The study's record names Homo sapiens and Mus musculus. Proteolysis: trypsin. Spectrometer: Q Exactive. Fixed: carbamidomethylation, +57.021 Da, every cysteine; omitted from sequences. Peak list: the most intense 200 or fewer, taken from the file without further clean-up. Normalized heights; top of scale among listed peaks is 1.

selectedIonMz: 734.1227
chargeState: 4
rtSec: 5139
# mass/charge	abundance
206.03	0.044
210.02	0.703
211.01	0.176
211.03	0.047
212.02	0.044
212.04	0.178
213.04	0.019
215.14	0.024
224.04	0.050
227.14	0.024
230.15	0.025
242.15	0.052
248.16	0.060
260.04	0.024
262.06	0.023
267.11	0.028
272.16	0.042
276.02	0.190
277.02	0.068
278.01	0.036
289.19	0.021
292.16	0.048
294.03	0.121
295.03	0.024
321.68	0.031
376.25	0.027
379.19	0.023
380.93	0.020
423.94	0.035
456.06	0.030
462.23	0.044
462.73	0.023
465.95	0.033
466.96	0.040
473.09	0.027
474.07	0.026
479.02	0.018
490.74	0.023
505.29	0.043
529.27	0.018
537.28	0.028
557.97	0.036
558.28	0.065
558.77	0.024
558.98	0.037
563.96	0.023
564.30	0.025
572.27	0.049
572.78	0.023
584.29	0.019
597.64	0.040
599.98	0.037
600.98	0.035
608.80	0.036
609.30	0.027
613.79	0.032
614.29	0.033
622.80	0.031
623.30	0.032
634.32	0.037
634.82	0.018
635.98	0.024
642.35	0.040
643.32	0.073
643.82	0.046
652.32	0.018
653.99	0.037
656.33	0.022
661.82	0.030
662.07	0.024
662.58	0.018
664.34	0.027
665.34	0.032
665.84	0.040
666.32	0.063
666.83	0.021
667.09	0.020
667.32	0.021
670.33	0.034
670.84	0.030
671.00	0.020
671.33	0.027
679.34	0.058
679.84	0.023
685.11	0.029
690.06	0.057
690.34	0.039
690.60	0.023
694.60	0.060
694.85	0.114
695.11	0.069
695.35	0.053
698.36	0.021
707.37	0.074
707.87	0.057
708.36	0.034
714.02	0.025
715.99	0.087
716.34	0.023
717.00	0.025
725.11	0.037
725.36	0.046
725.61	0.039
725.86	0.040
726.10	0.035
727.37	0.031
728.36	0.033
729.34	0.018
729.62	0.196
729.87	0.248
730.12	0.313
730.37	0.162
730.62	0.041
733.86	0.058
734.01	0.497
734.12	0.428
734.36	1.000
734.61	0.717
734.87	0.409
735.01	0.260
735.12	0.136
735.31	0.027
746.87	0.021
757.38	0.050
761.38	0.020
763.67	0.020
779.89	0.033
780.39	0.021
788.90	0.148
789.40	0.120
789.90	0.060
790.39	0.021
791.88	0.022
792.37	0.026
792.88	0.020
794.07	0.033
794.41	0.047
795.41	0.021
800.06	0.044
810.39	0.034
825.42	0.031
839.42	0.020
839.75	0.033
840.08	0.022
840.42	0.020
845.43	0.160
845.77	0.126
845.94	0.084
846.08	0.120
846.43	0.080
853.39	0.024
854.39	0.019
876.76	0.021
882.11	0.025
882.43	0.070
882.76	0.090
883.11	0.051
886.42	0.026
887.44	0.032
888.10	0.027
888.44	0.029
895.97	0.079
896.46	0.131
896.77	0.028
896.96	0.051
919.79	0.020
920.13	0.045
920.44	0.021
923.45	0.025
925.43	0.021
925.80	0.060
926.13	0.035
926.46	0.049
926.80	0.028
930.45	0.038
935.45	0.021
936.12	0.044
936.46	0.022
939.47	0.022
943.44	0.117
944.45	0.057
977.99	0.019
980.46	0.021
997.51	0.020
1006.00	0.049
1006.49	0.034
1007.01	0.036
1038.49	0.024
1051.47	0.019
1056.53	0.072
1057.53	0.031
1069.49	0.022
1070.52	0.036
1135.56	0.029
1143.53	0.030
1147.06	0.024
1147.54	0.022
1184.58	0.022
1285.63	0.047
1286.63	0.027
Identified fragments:
| m/z | ion |
|---|---|
| 230.15 | y2-H2O |
| 248.16 | y2 |
| 272.16 | b3 |
| 321.68 | y5 2+ |
| 376.25 | y3 |
| 379.19 | y6 2+ |
| 462.23 | b8 2+ |
| 462.73 | b8 2+ 13C |
| 490.74 | b9 2+ |
| 505.29 | y4 |
| 537.28 | b5 |
| 563.96 | y14 3+ |
| 564.30 | y14 3+ 13C |
| 572.27 | b10 2+ |
| 572.78 | b10 2+ 13C |
| 584.29 | y10-NH3 2+ |
| 597.64 | y15 3+ |
| 613.79 | b11-H2O 2+ |
| 614.29 | b11-H2O 2+ 13C |
| 622.80 | b11 2+ |
| 623.30 | b11 2+ 13C |
| 634.32 | y11-H2O 2+ |
| 634.82 | y11-H2O 2+ 13C |
| 642.35 | y5 |
| 643.32 | y11 2+ |
| 643.82 | y11 2+ 13C |
| 664.34 | b17 3+ |
| 666.32 | b6 |
| 670.33 | b12-H2O 2+ |
| 670.84 | b12-H2O 2+ 13C |
| 671.00 | y17 3+ |
| 671.33 | y17 3+ 13C |
| 679.34 | b12 2+ |
| 679.84 | b12 2+ 13C |
| 694.60 | y23 4+ |
| 694.85 | y23 4+ 13C |
| 698.36 | y12-H2O 2+ |
| 707.37 | y12 2+ |
| 707.87 | y12 2+ 13C |
| 714.02 | y18 3+ |
| 729.62 | precursor-H2O 4+ |
| 729.87 | precursor-NH3 4+ |
| 730.12 | precursor-NH3 4+ 13C |
| 730.37 | precursor-NH3 4+ 13C2 |
| 730.62 | precursor-NH3 4+ 13C3 |
| 734.12 | precursor 4+ |
| 734.36 | precursor 4+ 13C |
| 734.61 | precursor 4+ 13C2 |
| 734.87 | precursor 4+ 13C3 |
| 757.38 | y6 |
| 779.89 | y13-H2O 2+ |
| 780.39 | y13-H2O 2+ 13C |
| 788.90 | y13 2+ |
| 789.40 | y13 2+ 13C |
| 789.90 | y13 2+ 13C2 |
| 810.39 | b21 3+ |
| 845.43 | y14 2+ |
| 853.39 | b22 3+ |
| 886.42 | y7 |
| 887.44 | y15-NH3 2+ |
| 888.10 | y22 3+ |
| 888.44 | y22 3+ 13C |
| 895.97 | y15 2+ |
| 896.46 | y15 2+ 13C |
| 896.96 | y15 2+ 13C2 |
| 923.45 | b8 |
| 925.43 | y8-H2O |
| 925.80 | y23 3+ |
| 930.45 | b16-H2O 2+ |
| 939.47 | b16 2+ |
| 943.44 | y8 |
| 944.45 | y8 13C |
| 980.46 | b9 |
| 1006.00 | y17 2+ |
| 1056.53 | y9 |
| 1057.53 | y9 13C |
| 1070.52 | y18 2+ |
| 1143.53 | b10 |
| 1184.58 | y10 |
| 1285.63 | y11 |
| 1286.63 | y11 13C |
Candidate: SALQHEKEGYTIYKTQLGEDHEKTK (99%)
Mods: none
Matched intensity: 52%
Bonds covered: 21 of 24
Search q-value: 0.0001
Residues the ladder does not order: S1-A2, Q4-H5, T24-K25